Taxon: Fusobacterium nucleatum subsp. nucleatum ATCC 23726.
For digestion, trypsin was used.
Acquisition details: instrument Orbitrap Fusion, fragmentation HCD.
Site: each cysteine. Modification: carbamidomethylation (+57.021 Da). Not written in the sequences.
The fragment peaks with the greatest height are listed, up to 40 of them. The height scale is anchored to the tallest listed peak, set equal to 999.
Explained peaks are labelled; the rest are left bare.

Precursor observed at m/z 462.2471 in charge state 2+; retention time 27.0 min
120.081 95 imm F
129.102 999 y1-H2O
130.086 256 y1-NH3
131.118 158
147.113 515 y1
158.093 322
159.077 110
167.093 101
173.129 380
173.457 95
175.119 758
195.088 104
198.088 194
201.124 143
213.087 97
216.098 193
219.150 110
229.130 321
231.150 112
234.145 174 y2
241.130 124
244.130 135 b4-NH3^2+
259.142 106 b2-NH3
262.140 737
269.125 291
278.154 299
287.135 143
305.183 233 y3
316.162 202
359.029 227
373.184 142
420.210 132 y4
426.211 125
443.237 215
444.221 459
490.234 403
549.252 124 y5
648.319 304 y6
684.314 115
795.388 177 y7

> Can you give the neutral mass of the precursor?
922.480 Da, which is the difference m/z − 1.00728 multiplied by 2.

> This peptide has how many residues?
Residues: 8.

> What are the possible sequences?
KFVEDASK (0.99)

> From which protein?
Lipoprotein (HMPREF0397_0833, D5RC98), residues 160 to 167.

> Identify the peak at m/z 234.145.
The ion y2 accounts for m/z 234.145: the last 2 residues (SK), charge 1+.